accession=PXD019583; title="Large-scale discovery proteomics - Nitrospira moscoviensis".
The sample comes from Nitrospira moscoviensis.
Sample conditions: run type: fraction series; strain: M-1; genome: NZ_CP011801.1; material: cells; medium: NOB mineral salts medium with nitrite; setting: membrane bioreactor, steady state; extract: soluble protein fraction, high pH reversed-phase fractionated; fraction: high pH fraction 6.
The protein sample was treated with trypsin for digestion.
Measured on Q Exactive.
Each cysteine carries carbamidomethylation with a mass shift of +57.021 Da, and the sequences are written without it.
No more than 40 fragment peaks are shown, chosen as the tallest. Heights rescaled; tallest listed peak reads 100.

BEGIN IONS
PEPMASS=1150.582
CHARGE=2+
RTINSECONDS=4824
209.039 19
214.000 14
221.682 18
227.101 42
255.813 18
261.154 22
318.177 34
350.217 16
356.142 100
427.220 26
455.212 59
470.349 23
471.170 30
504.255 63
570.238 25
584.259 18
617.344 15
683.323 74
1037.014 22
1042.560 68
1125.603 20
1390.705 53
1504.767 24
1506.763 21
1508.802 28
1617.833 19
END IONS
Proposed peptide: IDPEEVINPNHPNLTIWGNK
P(correct): 99%
Modifications: none
Calculated mass: 2299.1597 Da
Explained intensity: 74%
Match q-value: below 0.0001
Source protein: 2-oxoglutarate:ferredoxin oxidoreductase delta subunit (forD, A0A0K2G932)
Residues the ladder does not order: I1-E4, P9-H11, P12-T15, N19-K20
Fragment matches: int PE = 227.101 | y2 = 261.154 | y3 = 318.177 | int PEE = 356.142 | a4 = 427.220 | b4 = 455.212 | int DPEE = 471.170 | y4 = 504.255 | b5 = 584.259 | y5 = 617.344 | b6 = 683.323 | y9 = 1042.560 | y12 = 1390.705 | y13 = 1504.767 | y14 = 1617.833